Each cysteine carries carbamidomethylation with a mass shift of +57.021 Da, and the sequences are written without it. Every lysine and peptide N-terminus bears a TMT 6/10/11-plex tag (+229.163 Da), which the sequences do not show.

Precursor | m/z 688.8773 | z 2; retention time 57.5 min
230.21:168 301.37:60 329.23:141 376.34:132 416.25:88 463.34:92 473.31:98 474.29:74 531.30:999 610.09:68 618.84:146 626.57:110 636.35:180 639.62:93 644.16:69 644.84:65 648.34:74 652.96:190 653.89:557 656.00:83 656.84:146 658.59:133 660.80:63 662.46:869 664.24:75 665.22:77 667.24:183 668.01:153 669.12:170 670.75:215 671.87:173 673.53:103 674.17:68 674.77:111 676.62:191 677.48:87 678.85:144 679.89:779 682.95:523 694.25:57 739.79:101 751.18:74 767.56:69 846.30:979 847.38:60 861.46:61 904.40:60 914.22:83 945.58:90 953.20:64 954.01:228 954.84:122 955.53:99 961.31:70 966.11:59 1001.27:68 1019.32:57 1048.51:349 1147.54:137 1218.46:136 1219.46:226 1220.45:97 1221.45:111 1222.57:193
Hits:
1. VSDYGYSK (confident, 99%)
Mods: only the fixed ones
Theoretical neutral mass: 1375.7389 Da
Share of listed intensity explained: 33%
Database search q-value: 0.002
Source protein: Meiosis regulator and mRNA stability factor 1 (Marf1, Q8BJ34)
Organism: Mus musculus
Observed mass: 1375.740 Da
Order taken from the database: G5-Y6
Marked peaks:
* 301.37 = a1
* 329.23 = b1
* 376.34 = y1
* 416.25 = b2
* 463.34 = y2
* 531.30 = b3
* 679.89 = p-H2O++
* 694.25 = b4
* 846.30 = y5
* 847.38 = y5 isotope
* 1048.51 = y7

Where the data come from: The sample was obtained from Mus musculus. Proteolysis: trypsin. Fragment ions were generated by CID. MS2 resolution: low (0.5 m/z tolerance).